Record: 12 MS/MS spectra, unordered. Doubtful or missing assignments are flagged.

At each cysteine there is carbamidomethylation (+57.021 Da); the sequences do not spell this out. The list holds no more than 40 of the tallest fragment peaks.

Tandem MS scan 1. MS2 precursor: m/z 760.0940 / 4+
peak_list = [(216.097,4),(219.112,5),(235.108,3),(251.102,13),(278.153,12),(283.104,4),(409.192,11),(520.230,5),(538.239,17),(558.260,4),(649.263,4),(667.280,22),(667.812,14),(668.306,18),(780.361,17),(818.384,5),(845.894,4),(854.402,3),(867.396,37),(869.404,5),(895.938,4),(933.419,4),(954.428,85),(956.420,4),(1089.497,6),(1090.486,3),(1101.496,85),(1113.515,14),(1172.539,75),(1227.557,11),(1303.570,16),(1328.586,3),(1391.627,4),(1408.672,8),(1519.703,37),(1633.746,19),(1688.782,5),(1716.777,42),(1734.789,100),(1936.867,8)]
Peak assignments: 216.097 = internal-NT; 219.112 = internal-AF; 235.108 = internal-FS; 251.102 = a2; 278.153 = y2; 409.192 = y3; 520.230 = y4-18; 538.239 = y4; 649.263 = y5-18; 667.280 = y5; 667.812 = b11^2; 780.361 = y6; 867.396 = y7; 933.419 = b16^2; 954.428 = y8; 1090.486 = b9; 1101.496 = y9; 1172.539 = y10; 1303.570 = y11; 1391.627 = b12; 1519.703 = b13; 1633.746 = b14; 1716.777 = b15-18; 1734.789 = b15; 1936.867 = b17
Call: DYKPDRPMSPFGQNTMAFSSIEEMMK [almost certain, 99%]
Formula: C131H201N33O42S4 | Explained intensity: 87% | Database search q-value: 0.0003 | Protein: Arcadin 1 domain-containing protein (NVIE_006480, A0A060HNT5) | Taxon: Nitrososphaera viennensis | Stretches of unproven order: D1-S9, P10-F11, M25-K26

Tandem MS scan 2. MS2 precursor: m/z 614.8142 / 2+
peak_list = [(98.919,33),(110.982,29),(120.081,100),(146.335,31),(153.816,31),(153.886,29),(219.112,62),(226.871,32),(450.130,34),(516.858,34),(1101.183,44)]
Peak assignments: 120.081 = immonium F; 219.112 = b2
Call: FAALDSEKYGK [about even, 60%]

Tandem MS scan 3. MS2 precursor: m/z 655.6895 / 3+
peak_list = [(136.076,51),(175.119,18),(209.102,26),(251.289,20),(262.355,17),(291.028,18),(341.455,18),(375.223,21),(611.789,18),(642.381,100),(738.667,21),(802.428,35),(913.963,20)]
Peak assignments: 136.076 = immonium Y; 375.223 = y3; 642.381 = y6; 802.428 = b8
Call: KLVTASSDYGTTVPAVVEK [about even, 60%]

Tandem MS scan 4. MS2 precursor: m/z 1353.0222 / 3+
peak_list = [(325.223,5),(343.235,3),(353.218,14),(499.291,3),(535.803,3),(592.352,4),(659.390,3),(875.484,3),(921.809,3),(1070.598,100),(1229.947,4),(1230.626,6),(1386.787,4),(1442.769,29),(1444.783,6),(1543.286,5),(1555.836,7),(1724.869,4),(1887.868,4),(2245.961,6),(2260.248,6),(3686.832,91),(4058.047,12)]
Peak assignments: 353.218 = b4-18; 535.803 = y11^2; 592.352 = y12^2; 659.390 = y7; 1070.598 = y11; 1442.769 = y15; 1555.836 = y16; 3686.832 = y36
Call: ALSVPAASFEGEQSEGHYGNIIMLLGAMIPGKEAGALATR [about even, 60%]

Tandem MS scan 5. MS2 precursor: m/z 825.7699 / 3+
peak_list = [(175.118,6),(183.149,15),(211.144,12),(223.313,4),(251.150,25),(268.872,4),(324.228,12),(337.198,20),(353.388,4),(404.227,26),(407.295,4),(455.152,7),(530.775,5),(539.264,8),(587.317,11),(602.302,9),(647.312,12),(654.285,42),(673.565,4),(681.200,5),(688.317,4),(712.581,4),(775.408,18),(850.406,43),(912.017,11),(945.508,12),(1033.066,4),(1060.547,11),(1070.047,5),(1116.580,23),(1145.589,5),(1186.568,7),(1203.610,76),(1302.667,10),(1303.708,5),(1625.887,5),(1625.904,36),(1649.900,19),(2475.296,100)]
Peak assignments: 175.118 = y1; 183.149 = internal-PL-28; 211.144 = internal-PL; 324.228 = internal-PLL; 337.198 = b3; 404.227 = y4; 455.152 = internal-HSDD; 530.775 = b10^2; 539.264 = b5; 587.317 = b11^2; 602.302 = y12^2; 647.312 = y6; 654.285 = b6; 775.408 = y7; 850.406 = b8; 945.508 = y9; 1060.547 = b10; 1070.047 = y21^2; 1116.580 = y11; 1186.568 = y12-17; 1203.610 = y12; 1302.667 = y13; 1625.904 = y16; 2475.296 = parent
Call: KAHSDDPVPLLVSGNGIKQDASAR [almost certain, 99%]
Formula: C105H175N33O36 | Explained intensity: 83% | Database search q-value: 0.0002 | Protein: 2,3-bisphosphoglycerate-independent phosphoglycerate mutase (apgM, A0A060HI05) | Taxon: Nitrososphaera viennensis | Stretches of unproven order: K1-H3, S4-D5, P7-V8, P9-L10, G14-N15, G16-I17, Q19-D20, A21-A23

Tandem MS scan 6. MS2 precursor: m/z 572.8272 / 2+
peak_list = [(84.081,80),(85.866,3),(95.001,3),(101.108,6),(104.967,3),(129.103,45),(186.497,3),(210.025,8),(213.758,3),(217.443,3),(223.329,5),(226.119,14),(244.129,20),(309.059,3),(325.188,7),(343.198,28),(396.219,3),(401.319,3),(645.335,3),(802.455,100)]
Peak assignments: 84.081 = immonium K-17; 101.108 = a1; 226.119 = b2-18; 244.129 = b2; 325.188 = b3-18; 343.198 = b3; 802.455 = y7
Call: KDVPGFIVNR [about even, 60%]

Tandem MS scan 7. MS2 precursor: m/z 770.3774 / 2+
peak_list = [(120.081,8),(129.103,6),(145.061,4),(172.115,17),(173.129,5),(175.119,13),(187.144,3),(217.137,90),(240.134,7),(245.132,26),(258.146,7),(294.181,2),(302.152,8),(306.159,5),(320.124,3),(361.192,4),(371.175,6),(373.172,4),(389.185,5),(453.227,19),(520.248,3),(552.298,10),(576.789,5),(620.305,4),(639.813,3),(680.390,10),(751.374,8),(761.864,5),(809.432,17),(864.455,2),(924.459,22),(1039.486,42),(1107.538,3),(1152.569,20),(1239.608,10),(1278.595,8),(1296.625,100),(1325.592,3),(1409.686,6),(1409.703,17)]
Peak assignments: 175.119 = y1; 187.144 = a2; 751.374 = y6; 761.864 = parent-17^2; 864.455 = y7; 1107.538 = y9; 1325.592 = y11
Call: ITSMDQIYENGLR [highly likely, 90%]
Formula: C65H106N18O23S | Explained intensity: 7% | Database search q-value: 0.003 | Protein: Small ribosomal subunit protein uS5 (rps5p, A0A060HQ02) | Taxon: Nitrososphaera viennensis | Stretches of unproven order: I1-T2, S3-M4, D5-Q6, Y8-L12

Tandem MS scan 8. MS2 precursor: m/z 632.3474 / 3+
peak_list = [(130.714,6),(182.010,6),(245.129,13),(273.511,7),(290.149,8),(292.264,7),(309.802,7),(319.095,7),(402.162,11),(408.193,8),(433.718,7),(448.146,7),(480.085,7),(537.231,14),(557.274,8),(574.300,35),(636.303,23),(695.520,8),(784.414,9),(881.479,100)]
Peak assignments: 245.129 = internal-PF; 290.149 = b3; 408.193 = internal-PFY; 537.231 = internal-PFYE; 557.274 = b6-17; 574.300 = b6; 636.303 = internal-PFYEV; 784.414 = y6; 881.479 = y7
Call: FAAANVLVDLPFYEVVK [highly likely, 90%]
Formula: C92H139N19O24 | Explained intensity: 73% | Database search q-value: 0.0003 | Protein: Uncharacterized protein (NVIE_006130, A0A060HML3) | Taxon: Nitrososphaera viennensis | Stretches of unproven order: F1-A3, A4-V6, L7-L10, F12-K17

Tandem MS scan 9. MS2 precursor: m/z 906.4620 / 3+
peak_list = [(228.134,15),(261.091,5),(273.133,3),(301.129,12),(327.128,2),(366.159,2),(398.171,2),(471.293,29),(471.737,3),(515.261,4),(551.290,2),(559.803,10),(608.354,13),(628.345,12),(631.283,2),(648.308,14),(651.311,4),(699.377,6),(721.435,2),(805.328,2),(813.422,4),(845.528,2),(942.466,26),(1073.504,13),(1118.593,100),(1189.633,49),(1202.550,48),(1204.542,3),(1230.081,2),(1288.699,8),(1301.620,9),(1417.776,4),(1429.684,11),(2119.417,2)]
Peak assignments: 228.134 = internal-VQ; 261.091 = internal-EM; 273.133 = a2; 301.129 = b2; 327.128 = internal-PDN; 471.293 = y5; 471.737 = b8^2; 515.261 = b4; 551.290 = y11-17^2; 559.803 = y11^2; 608.354 = y6; 628.345 = b5; 648.308 = internal-PDNALH; 651.311 = b11^2; 699.377 = b6; 721.435 = y7; 813.422 = b7; 942.466 = b8; 1073.504 = b9; 1118.593 = y11; 1189.633 = y12; 1202.550 = b10; 1288.699 = y13; 1301.620 = b11; 1429.684 = b12
Call: HYTLIANEMEVQVAPDNALHPGGIK [almost certain, 99%]
Formula: C120H189N33O37S | Explained intensity: 95% | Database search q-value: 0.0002 | Protein: Copper-containing nitrite reductase (nirK, A0A060HKX3) | Taxon: Nitrososphaera viennensis | Stretches of unproven order: H1-Y2, T3-L4, P15-A18, P21-K25

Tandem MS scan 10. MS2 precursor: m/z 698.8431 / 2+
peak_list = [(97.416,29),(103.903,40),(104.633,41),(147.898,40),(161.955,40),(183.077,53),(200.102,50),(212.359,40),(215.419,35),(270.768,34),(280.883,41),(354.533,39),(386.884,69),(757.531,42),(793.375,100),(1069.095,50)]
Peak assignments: 183.077 = b2-17; 200.102 = b2; 793.375 = y7
Call: AQGAYIPM[+15.9949]STDVK [about even, 60%]

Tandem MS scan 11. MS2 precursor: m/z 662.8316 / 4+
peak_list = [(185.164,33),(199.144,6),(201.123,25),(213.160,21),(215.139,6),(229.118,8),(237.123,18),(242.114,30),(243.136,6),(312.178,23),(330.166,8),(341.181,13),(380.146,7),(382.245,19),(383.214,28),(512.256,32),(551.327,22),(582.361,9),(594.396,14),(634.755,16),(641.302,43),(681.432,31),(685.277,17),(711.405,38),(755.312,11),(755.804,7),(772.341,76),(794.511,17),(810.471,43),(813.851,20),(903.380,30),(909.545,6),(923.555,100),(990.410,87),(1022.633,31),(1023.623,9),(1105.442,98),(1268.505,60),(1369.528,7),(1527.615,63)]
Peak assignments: 185.164 = a2; 199.144 = internal-VV; 201.123 = internal-SL; 213.160 = b2; 229.118 = internal-EV; 312.178 = y2; 330.166 = internal-SLE; 341.181 = internal-GPVS; 380.146 = internal-TYD; 382.245 = internal-VKGP; 383.214 = y3; 512.256 = y4; 594.396 = b6; 634.755 = y10^2; 641.302 = y5; 681.432 = b7; 685.277 = y11^2; 755.312 = y6-17; 755.804 = y13-17^2; 772.341 = y6; 794.511 = b8; 813.851 = y14^2; 903.380 = y7; 923.555 = b9; 990.410 = y8; 1022.633 = b10; 1105.442 = y9; 1268.505 = y10; 1527.615 = y13
Call: IVKGPVSLEVVGTTYDSMMEEAHR [almost certain, 99%]
Formula: C114H186N30O38S2 | Explained intensity: 83% | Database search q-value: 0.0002 | Protein: Probable transaldolase (tal, A0A060HKM8) | Taxon: Nitrososphaera viennensis | Stretches of unproven order: I1-V2, K3-V6, G12-T13, H23-R24

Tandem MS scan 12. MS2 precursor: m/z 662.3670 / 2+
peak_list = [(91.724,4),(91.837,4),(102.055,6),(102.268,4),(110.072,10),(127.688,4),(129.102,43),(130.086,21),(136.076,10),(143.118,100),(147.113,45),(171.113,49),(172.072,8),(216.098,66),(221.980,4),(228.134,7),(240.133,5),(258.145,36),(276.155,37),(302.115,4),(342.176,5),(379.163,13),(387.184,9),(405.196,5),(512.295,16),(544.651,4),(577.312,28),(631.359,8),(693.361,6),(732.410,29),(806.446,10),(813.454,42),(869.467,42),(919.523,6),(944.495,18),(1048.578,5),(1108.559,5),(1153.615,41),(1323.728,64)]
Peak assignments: 102.055 = immonium E; 110.072 = immonium H; 129.102 = y1-18; 130.086 = y1-17; 143.118 = a2; 147.113 = y1; 171.113 = b2; 172.072 = internal-GN; 228.134 = b3; 258.145 = y2-18; 276.155 = y2; 342.176 = b4; 387.184 = y3-18; 405.196 = y3; 577.312 = y10^2; 631.359 = y5; 693.361 = b7; 732.410 = y6; 806.446 = b8; 869.467 = y7; 919.523 = b9; 1048.578 = b10; 1153.615 = y10; 1323.728 = parent
Call: AVGNLHTLLEEK [almost certain, 99%]
Formula: C58H98N16O19 | Explained intensity: 75% | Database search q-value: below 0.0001 | Protein: TATA-box-binding protein (tbp, A0A060HKL2) | Taxon: Nitrososphaera viennensis | Stretches of unproven order: A1-V2

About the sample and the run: The sample was prepared from Nitrososphaera viennensis EN76. Proteins were proteolysed with trypsin. These spectra were measured on Q Exactive Plus. Charge deconvolution was applied to those fragments whose charge was readable.